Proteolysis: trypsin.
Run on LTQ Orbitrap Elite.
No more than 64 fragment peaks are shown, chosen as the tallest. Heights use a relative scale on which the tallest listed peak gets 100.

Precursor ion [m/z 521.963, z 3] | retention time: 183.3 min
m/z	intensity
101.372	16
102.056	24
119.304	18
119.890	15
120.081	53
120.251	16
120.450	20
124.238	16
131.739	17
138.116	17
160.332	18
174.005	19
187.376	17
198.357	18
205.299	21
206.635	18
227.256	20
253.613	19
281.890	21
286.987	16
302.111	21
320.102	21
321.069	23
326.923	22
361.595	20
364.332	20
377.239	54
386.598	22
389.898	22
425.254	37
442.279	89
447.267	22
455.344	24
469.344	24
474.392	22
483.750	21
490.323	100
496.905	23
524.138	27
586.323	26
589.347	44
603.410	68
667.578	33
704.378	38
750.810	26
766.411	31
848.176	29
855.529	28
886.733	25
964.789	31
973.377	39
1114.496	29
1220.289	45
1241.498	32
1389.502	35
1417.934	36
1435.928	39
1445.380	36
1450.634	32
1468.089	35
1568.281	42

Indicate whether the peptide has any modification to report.
Yes, list a TMT 6/10/11-plex tag on the N-terminus.

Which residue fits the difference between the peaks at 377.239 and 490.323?
The separation is 113.084, consistent with leucine or isoleucine (L/I) at residue mass 113.084.

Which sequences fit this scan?
[TMT6plex]-FLLEQDFPGIR
Certainty: secure, 99%
Lower-ranked matches: n/a

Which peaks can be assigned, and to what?
imm(E) 102.056
imm(F) 120.081
b1 377.239
y4-NH3 425.254
y4 442.279
b2 490.323
y5 589.347
b3 603.410
y6 704.378

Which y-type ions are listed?
y4, y5 and y6.